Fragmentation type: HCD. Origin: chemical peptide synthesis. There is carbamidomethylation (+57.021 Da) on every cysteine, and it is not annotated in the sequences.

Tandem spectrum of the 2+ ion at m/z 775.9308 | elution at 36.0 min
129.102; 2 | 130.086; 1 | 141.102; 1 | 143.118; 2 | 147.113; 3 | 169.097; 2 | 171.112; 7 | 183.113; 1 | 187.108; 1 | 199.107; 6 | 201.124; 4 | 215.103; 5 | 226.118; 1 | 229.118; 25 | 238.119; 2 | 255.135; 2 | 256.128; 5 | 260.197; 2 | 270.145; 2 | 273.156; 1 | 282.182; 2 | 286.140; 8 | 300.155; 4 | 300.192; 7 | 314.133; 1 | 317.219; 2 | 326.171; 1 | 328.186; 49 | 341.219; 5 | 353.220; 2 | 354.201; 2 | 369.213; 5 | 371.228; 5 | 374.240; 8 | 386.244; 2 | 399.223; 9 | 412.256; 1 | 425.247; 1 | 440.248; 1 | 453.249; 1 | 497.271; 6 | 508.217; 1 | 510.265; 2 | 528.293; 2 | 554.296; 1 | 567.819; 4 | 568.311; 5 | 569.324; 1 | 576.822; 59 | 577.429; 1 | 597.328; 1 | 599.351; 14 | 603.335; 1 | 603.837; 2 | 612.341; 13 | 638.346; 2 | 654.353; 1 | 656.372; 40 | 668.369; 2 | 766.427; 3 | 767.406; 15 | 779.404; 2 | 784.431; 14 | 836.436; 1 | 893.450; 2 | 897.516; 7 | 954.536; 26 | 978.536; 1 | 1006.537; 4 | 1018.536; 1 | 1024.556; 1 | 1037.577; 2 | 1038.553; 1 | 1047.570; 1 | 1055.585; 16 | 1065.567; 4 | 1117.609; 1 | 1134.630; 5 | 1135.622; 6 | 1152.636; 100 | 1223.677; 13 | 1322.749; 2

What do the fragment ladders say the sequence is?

The precursor's neutral mass is 1549.847 Da, given m/z 775.9308 and charge 2+.

y fragments, read from the C-terminus, starting with one water and one proton (19.018):
y1 147.113: +128.095 = K
y2 260.197: +113.084 = L/I
y3 317.219: +57.022 = G
y4 374.240: +57.021 = G
y6 599.351: +225.111 = tentatively P + Q, order unknown
y7 656.372: +57.021 = G
y8 784.431: +128.059 = Q
y9 897.516: +113.085 = L/I
y10 954.536: +57.020 = G
y11 1055.585: +101.049 = T
y12 1152.636: +97.051 = P
y13 1223.677: +71.041 = A
y14 1322.749: +99.072 = V
The gap from the last y ion to the whole peptide (MH+) is 228.11, which corresponds to tentatively D + L/I, or E + V, or M + P, or N + N, order unknown

Reading from the N-terminal end, the b series starts at a proton (1.007):
b2 229.118: +228.111 = tentatively D + L/I, or E + V, or M + P, order unknown
b3 328.186: +99.068 = V
b4 399.223: +71.037 = A
b6 597.328: +198.105 = tentatively P + T, order unknown

From these steps alone: {228.111}VAPTGLQG{225.111}GGLK. Mass does not tell L from I, so L stands for either.

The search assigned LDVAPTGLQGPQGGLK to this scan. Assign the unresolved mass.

Gap 228.111 -> LD (228.111)
Gap 225.111 -> PQ (225.111)
The whole peptide comes to 1549.846 Da, against 1549.847 measured.

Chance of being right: 99%
Assignments: 147.113 (y1), 260.197 (y2), 317.219 (y3), 374.240 (y4), 599.351 (y6), 656.372 (y7), 784.431 (y8), 897.516 (y9), 954.536 (y10), 1055.585 (y11), 528.293 (y11++), 1152.636 (y12), 576.822 (y12++), 1223.677 (y13), 612.341 (y13++), 1322.749 (y14), 229.118 (b2), 328.186 (b3), 399.223 (b4), 597.328 (b6), 129.102 (y1-H2O), 130.086 (y1-NH3), 1037.577 (y11-H2O), 1038.553 (y11-NH3), 1134.630 (y12-H2O), 567.819 (y12-H2O++), 568.311 (y12-NH3++), 603.335 (y13-H2O++), 201.124 (a2), 300.192 (a3), 371.228 (a4), 141.102 (int. AP-CO), 143.118 (int. VA-CO), 169.097 (int. AP), 171.112 (int. VA), 187.108 (int. DV-CO), 199.107 (int. PT), 215.103 (int. DV), 226.118 (int. PQ), 238.119 (int. PTG-H2O), 256.128 (int. PTG), 270.145 (int. APT), 286.140 (int. DVA), 369.213 (int. VAPT), 453.249 (int. PQGGL), 497.271 (int. PTGLQ), 554.296 (int. PTGLQG)